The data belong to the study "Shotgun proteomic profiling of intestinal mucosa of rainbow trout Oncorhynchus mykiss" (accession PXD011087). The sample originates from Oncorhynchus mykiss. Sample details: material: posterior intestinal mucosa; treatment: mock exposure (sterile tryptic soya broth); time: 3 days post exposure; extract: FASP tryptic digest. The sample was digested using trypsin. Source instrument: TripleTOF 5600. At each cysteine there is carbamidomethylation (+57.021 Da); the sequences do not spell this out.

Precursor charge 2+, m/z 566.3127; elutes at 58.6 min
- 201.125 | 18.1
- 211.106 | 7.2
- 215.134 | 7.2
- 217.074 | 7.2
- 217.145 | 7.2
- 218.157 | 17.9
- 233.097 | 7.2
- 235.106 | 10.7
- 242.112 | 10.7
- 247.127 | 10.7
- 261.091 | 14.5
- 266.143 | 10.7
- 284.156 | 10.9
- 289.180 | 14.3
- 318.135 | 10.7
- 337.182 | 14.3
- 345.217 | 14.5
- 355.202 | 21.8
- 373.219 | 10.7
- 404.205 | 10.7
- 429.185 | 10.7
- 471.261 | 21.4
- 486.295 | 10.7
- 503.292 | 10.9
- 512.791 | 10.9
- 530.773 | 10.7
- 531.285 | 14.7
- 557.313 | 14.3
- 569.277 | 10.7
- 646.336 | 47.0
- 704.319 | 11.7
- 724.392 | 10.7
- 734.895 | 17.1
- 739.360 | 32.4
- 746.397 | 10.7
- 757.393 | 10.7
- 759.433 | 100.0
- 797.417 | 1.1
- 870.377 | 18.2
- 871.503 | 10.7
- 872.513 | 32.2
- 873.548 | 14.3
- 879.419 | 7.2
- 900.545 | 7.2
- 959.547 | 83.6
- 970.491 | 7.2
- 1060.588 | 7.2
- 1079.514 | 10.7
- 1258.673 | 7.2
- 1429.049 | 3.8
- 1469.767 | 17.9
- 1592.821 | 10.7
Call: ATSLIDELAAK [weak] / ATSLIDEIAAK [weak]
Mass alone cannot separate the I and L versions.
Measured neutral mass: 1130.611 Da
Assigned peaks (top candidate): y2-17 at 201.125, b3-18 at 242.112, b4-18 at 355.202, y9-18^2 at 471.261, b5 at 486.295, parent-18^2 at 557.313, y6 at 646.336, y7 at 759.433, y8 at 872.513, y9 at 959.547, y10 at 1060.588